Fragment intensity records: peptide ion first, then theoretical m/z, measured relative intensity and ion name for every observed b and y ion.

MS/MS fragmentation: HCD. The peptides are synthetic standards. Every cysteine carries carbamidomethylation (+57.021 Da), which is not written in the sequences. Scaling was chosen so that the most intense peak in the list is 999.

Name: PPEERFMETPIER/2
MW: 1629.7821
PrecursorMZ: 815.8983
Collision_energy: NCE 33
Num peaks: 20
175.12 999 y1+
195.11 50 b2+
324.16 50 b3+
514.30 200 y4+
559.25 60 b9++
589.80 280 y9++
607.78 80 b10++
609.30 150 b5+
615.35 500 y5+
654.32 859 y10++
664.32 70 b11++
718.85 130 y11++
728.84 90 b12++
744.39 110 y6+
767.37 350 y12++
875.43 180 y7+
1016.45 330 b8+
1022.50 310 y8+
1117.50 130 b9+
1456.68 340 b12+

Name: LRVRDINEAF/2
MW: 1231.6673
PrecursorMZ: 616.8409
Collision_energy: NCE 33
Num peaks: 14
166.09 390 y1+
237.12 150 y2+
270.19 90 b2+
320.70 999 b5++
377.24 60 b6++
434.26 140 b7++
498.78 939 b8++
525.36 60 b4+
534.30 500 b9++
560.30 60 y9++
593.29 120 y5+
640.39 310 b5+
864.42 50 y7+
963.49 200 y8+

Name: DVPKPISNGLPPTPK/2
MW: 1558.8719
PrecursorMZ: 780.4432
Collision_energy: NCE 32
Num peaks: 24
147.11 30 y1+
215.10 40 b2+
244.17 280 y2+
312.16 10 b3+
345.21 20 y3+
440.25 20 b4+
442.27 30 y4+
537.30 20 b5+
539.32 909 y5+
560.82 260 y11++
624.87 90 y12++
652.40 20 y6+
673.40 360 y13++
709.42 40 y7+
722.93 60 y14++
823.47 50 y8+
908.48 20 b9+
910.50 170 y9+
1021.57 60 b10+
1023.58 50 y10+
1120.64 999 y11+
1248.73 60 y12+
1316.72 20 b13+
1345.78 80 y13+

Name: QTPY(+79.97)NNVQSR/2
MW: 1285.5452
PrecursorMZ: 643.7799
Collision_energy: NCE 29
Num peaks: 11
175.12 10 y1+
230.11 50 b2+
262.15 50 y2+
390.21 70 y3+
489.28 30 y4+
529.23 999 y8++
579.75 30 y9++
603.32 40 y5+
717.36 50 y6+
960.39 30 y7+
1057.45 280 y8+

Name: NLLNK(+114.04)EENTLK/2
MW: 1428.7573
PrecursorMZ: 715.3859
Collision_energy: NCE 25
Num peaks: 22
147.11 140 y1+
228.13 609 b2+
260.20 70 y2+
341.22 390 b3+
361.24 60 y3+
455.26 60 b4+
475.29 120 y4+
488.26 20 y7++
545.28 160 y8++
601.82 749 y9++
604.33 150 y5+
658.36 460 y10++
697.40 140 b5+
733.37 360 y6+
826.44 40 b6+
955.48 50 b7+
975.51 350 y7+
1069.53 30 b8+
1089.55 999 y8+
1170.57 50 b9+
1202.64 649 y9+
1283.66 60 b10+

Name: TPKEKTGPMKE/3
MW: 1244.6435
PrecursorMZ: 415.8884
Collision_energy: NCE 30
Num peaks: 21
148.06 871 y1+
199.11 307 b2+
252.63 538 y4++
276.16 615 y2+
281.14 154 y5++
292.67 205 b5++
331.66 128 y6++
343.20 154 b6++
371.71 128 b7++
407.20 179 y3+
456.25 231 b4+
460.23 154 y8++
485.75 103 b9++
504.25 589 y4+
524.28 923 y9++
549.80 384 b10++
561.27 794 y5+
572.81 999 y10++
584.34 282 b5+
662.32 307 y6+
919.46 256 y8+

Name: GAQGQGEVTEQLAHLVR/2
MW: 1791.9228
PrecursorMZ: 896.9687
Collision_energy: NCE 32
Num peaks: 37
129.07 200 b2+
175.12 290 y1+
257.12 240 b3+
274.19 230 y2+
314.15 370 b4+
387.27 340 y3+
442.20 80 b5+
499.23 30 b6+
524.33 519 y4+
533.80 40 y9++
583.34 50 y10++
595.37 490 y5+
628.27 60 b7+
647.86 20 y11++
676.37 100 y12++
708.45 290 y6+
727.34 50 b8+
740.40 50 y13++
768.91 240 y14++
828.38 20 b9+
832.94 90 y15++
836.51 400 y7+
868.46 30 y16++
957.43 20 b10+
965.55 340 y8+
1066.60 999 y9+
1085.49 10 b11+
1165.67 609 y10+
1198.57 20 b12+
1269.61 20 b13+
1294.71 210 y11+
1351.73 899 y12+
1406.67 50 b14+
1479.79 90 y13+
1519.75 80 b15+
1536.81 290 y14+
1618.82 30 b16+

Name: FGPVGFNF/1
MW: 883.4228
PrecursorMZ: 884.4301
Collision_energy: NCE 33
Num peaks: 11
205.10 260 b2+
280.13 519 y2+
302.15 679 b3+
401.22 619 b4+
427.20 90 y3+
458.24 729 b5+
484.22 80 y4+
605.31 539 b6+
680.34 999 y6+
719.35 170 b7+
737.36 250 y7+

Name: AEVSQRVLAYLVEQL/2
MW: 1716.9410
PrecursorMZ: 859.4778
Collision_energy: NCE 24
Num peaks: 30
132.10 60 y1+
201.09 80 b2+
260.16 789 y2+
300.16 50 b3+
387.19 20 b4+
389.20 619 y3+
442.25 20 b8++
477.77 90 b9++
488.27 300 y4+
559.30 729 b10++
601.36 380 y5+
602.36 100 y10++
615.85 869 b11++
665.38 460 b12++
671.35 80 b6+
729.90 260 b13++
764.42 200 y6+
770.42 130 b7+
793.93 110 b14++
835.46 110 y7+
883.50 509 b8+
948.54 20 y8+
954.54 579 b9+
1117.60 839 b10+
1203.71 30 y10+
1230.68 749 b11+
1329.75 999 b12+
1331.77 20 y11+
1418.80 30 y12+
1458.80 619 b13+

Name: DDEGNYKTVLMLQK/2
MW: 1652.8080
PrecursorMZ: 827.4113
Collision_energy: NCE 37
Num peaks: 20
147.11 799 y1+
231.06 999 b2+
275.17 672 y2+
360.10 400 b3+
388.26 581 y3+
417.13 145 b4+
519.30 563 y4+
531.17 400 b5+
632.38 527 y5+
694.23 545 b6+
731.45 254 y6+
822.33 91 b7+
832.50 418 y7+
923.37 400 b8+
960.59 254 y8+
1022.44 400 b9+
1123.65 109 y9+
1135.53 363 b10+
1266.57 73 b11+
1294.72 54 y11+